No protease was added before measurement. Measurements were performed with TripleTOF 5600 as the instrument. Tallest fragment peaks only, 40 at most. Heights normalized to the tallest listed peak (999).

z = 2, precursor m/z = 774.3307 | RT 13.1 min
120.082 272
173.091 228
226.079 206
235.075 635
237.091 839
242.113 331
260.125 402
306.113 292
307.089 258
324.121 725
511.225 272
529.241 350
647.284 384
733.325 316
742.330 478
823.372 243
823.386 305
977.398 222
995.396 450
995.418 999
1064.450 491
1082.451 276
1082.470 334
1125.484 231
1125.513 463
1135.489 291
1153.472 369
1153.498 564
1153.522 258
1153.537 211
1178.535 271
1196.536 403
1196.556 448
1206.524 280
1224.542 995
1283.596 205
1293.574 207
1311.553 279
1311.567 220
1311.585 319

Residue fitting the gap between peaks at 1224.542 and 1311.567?
The interval measures 87.025 and matches serine (S), residue mass 87.032.

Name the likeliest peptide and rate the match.
ENERFFGDSAASM[Oxidation]A
Chance of being right: 99%

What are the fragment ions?
995.42 b8
1224.54 b11
237.09 y2
324.12 y3
235.08 int. SM[Oxidation]
1153.50 b10
1064.45 b9-H2O
742.33 parent-CH4SO^2
1125.51 a10
1196.54 a11
260.13 y3-CH4SO
647.28 b12-H2O^2
529.24 b4
306.11 y3-H2O
1135.49 b10-H2O
1206.52 b11-H2O
1082.45 b9
511.23 b4-H2O
120.08 imm F
823.37 b6
173.09 y2-CH4SO
977.40 b8-H2O
1311.57 b12
1293.57 b12-H2O
226.08 b2-H2O

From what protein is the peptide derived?
Hypoxia up-regulated protein 1 (HYOU1, Q9Y4L1), residues 76 to 89.

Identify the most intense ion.
m/z 995.418 is assigned as b8, that is, the first 8 residues (ENERFFGD), charge 1+.

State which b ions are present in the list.
b4, b6, b8, b9, b10, b11 and b12.

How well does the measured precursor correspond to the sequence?
Since the calculated m/z is 774.3252, the error works out to +7.1 ppm.